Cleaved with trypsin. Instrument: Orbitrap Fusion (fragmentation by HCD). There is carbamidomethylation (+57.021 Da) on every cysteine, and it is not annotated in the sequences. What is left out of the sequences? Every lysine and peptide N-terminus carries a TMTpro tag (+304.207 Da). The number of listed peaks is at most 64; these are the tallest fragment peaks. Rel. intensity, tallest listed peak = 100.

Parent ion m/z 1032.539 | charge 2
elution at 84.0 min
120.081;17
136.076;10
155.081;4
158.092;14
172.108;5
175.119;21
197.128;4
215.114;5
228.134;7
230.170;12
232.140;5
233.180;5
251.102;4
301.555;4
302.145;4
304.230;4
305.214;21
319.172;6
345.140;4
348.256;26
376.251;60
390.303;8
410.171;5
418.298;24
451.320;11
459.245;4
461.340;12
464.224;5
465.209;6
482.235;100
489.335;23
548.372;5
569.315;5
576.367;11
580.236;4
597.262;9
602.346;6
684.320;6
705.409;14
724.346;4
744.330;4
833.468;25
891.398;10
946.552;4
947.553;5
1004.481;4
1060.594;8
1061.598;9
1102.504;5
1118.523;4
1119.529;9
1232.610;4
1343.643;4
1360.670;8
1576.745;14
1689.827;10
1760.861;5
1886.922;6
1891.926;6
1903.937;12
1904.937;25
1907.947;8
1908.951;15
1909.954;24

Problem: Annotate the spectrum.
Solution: 175.12 (y1+), 232.14 (y2+), 319.17 (y3+), 482.24 (y4+), 597.26 (y5+), 744.33 (y6+), 891.40 (y7+), 1004.48 (y8+), 1118.52 (y9+), 376.25 (b1+), 489.34 (b2+), 576.37 (b3+), 705.41 (b4+), 833.47 (b5+), 946.55 (b6+), 1060.59 (b7+), 158.09 (y1-NH3+), 215.11 (y2-NH3+), 302.15 (y3-NH3+), 464.22 (y4-H2O+), 465.21 (y4-NH3+), 580.24 (y5-NH3+), 348.26 (a1+), 461.34 (a2+), 548.37 (a3+), 228.13 (int(IN)), 251.10 (int(YS)), 345.14 (int(SEQ)), 410.17 (int(FFD)), 120.08 (imm F), 136.08 (imm Y), 305.21 (cleaved tag), 1061.60 (b7+ isotope)

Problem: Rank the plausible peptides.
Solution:
1. ALSEQINIFFDYSGR (99%)

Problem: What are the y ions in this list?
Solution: y1, y2, y3, y4, y5, y6, y7, y8 and y9.